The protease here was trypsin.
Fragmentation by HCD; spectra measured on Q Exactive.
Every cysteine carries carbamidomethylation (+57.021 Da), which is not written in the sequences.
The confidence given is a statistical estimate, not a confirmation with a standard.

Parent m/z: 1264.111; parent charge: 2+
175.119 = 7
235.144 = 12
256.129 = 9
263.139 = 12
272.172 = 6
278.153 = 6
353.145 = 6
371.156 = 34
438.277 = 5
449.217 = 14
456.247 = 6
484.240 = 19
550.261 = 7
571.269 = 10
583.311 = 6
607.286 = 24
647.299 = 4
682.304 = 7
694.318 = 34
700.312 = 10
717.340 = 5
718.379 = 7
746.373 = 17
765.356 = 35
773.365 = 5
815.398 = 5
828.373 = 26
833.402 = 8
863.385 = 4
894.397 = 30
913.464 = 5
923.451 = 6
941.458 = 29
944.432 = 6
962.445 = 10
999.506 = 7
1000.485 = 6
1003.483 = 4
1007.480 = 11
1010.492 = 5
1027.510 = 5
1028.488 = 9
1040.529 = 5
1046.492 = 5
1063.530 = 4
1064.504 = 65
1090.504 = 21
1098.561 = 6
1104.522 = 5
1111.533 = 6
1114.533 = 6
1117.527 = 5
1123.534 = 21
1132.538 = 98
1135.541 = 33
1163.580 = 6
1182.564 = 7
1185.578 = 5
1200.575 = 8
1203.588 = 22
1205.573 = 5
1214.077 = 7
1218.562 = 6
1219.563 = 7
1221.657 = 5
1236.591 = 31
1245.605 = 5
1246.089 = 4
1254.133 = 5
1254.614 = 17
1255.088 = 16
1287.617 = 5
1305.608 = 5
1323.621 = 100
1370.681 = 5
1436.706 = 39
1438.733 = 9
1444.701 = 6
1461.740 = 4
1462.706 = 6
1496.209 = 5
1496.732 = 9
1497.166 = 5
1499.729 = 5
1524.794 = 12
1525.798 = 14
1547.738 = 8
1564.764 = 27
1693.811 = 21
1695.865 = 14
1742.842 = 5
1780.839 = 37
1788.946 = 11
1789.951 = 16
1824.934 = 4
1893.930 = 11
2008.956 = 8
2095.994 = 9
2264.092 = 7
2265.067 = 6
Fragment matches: y2 +MK = 278.153, y4 +GN = 449.217, y5 +T = 550.261, y6 +G = 607.286, y7 +S = 694.318, y8 +A = 765.356, y9 +E = 894.397, y10 +L = 1007.480, y11 +G = 1064.504, y12 +A = 1135.541, y13 +T = 1236.591, y14 +S = 1323.621, y15 +I = 1436.706, y16 +Q = 1564.764, y17 +E = 1693.811, y18 +S = 1780.839, y19 +L = 1893.930, y20 +D = 2008.956, y23²⁺ +PSA = 1132.538, y24²⁺ +Y = 1214.077, b2 +VY = 263.139, b7 = 746.373, b8 +S = 833.402, b9 +E = 962.445, b10 +Q = 1090.504, b11 +I = 1203.588, b14 +STA = 1462.706, y11-H2O = 1046.492, y12-H2O = 1117.527, y13-NH3 = 1219.563, y14-H2O = 1305.608, y16-NH3 = 1547.738, y23-H2O²⁺ = 1123.534, b8-H2O = 815.398, b9-H2O = 944.432, b11-H2O = 1185.578, b14-H2O = 1444.701, a2 = 235.144, a7 = 718.379, p-NH3²⁺ = 1255.088, int. PSA = 256.129, int. PSAD = 371.156, int. PSADL = 484.240, int. PSADLS = 571.269
Proposed peptides:
1. VYPSADLSEQISTAGLEASGTGNMK at M+1, high, 99%
Modified residues: none
Chemical formula: C106H172N28O41S
Theoretical neutral mass: 2525.1955 Da
Cleavages seen: 20 of 24
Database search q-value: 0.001